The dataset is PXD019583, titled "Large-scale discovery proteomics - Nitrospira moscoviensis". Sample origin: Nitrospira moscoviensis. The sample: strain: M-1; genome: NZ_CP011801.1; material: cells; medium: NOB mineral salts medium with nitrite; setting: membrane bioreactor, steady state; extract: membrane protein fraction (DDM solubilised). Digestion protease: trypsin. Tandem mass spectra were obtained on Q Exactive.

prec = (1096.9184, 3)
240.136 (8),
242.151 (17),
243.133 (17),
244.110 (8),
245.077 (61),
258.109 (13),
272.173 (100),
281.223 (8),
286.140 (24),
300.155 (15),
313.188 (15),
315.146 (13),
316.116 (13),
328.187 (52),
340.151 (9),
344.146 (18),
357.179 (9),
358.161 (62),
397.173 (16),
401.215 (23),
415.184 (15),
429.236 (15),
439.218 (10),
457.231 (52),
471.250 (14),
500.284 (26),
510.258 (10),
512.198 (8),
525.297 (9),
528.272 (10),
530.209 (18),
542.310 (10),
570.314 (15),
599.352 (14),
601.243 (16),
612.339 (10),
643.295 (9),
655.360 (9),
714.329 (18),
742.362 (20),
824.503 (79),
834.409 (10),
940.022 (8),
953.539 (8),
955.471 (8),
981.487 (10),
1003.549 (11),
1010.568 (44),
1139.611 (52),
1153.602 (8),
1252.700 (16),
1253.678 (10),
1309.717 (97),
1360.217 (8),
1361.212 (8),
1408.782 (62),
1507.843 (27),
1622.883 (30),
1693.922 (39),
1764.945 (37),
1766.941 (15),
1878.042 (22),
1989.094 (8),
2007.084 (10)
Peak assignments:
272.17 → y2
401.22 → y3
500.28 → y4
599.35 → y5
824.50 → y7
953.54 → y8
1010.57 → y9
1139.61 → y10
1252.70 → y11
1309.72 → y12
655.36 → y12^2+
1408.78 → y13
1507.84 → y14
1622.88 → y15
1693.92 → y16
1764.95 → y17
1878.04 → y18
1003.55 → y19^2+
1360.22 → y26^2+
328.19 → b3
457.23 → b4
570.31 → b5
742.36 → b7
439.22 → b4-H2O
429.24 → a4
242.15 → int(IQ)
243.13 → int(EL)
245.08 → int(DE)
258.11 → int(AAD)
286.14 → int(LGD)
300.16 → int(ELG)
313.19 → int(AIQ)
316.12 → int(EDA)
340.15 → int(DEL-H2O)
344.15 → int(VDE)
357.18 → int(AADV)
358.16 → int(DEL)
415.18 → int(DELG)
First choice: LVDELGDLEDAIQLAADVVGIEGEPKVVEPR (99%)
Chemical formula: C144H238N36O51; Theoretical neutral mass: 3287.7137 Da; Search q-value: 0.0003; Protein's organism: Nitrospira moscoviensis; Neutral mass: 3287.733 Da